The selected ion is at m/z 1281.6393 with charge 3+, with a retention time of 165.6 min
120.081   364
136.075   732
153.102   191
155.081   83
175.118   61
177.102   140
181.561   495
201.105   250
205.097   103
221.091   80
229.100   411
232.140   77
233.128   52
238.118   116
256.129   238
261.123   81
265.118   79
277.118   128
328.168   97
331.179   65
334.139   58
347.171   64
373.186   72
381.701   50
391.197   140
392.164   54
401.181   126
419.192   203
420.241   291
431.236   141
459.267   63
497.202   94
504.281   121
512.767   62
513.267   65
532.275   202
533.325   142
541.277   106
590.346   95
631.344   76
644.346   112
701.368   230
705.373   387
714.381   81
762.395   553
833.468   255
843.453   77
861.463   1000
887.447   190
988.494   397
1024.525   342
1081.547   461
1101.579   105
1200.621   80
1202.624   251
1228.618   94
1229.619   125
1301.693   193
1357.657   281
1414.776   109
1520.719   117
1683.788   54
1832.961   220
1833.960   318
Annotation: y1+ +R (175.118) | y2+ +G (232.140) | y4+ +NI (459.267) | y6+ +GQ (644.346) | y7+ +G (701.368) | y8+ +W (887.447) | y9+ +T (988.494) | y10+ +I (1101.579) | y11+ +T (1202.624) | y12+ +V (1301.693) | y13+ +I (1414.776) | y17+ (1832.961) | b1+ +(tmtpro)-D (420.241) | b2+ +L (533.325) | b3+ +G (590.346) | b4+ +D (705.373) | b5+ +G (762.395) | b6+ +V (861.463) | b7+ +Y (1024.525) | b8+ +G (1081.547) | b9+ +F (1228.618) | b10+ +E (1357.657) | b11+ +Y (1520.719) | b12+ +Y (1683.788) | b6-H2O+ (843.453) | a6+ (833.468) | a9+ (1200.621) | internal PG (155.081) | internal GF-CO (177.102) | internal PM-CO (201.105) | internal GF (205.097) | internal YG (221.091) | internal PM (229.100) | internal YP-CO (233.128) | internal PGT-H2O (238.118) | internal PGT (256.129) | internal YP (261.123) | internal TY (265.118) | internal FE (277.118) | internal PMV (328.168) | internal GFE (334.139) | internal YPM (392.164) | internal PGTY (419.192) | internal YGFE (497.202) | internal PGTYI (532.275) | internal PGTYIV (631.344) | imm. F (120.081) | imm. Y (136.075) | b9+ M+1 (1229.619) | y17+ M+1 (1833.960)
Sequence: (tmtpro)-DLGDGVYGFEYYPMVPGTYIVTITWGGQNIGR
Assignment confidence: 99%
Modifications: a TMTpro tag on the N-terminus | Calculated monoisotopic mass: 3841.8986 Da | Precursor error: -0.7 ppm | Explained intensity: 85% | From protein: Filamin-A (FLNA, P21333) | Precursor neutral mass: 3841.896 Da | Stretches of unproven order: P13-V15, P16-Y19, G27-Q28, N29-I30

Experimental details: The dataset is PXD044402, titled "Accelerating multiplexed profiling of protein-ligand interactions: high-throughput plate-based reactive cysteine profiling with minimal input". Source species: Homo sapiens. Digested with trypsin. Spectra were acquired by HCD fragmentation; the instrument was Orbitrap Eclipse.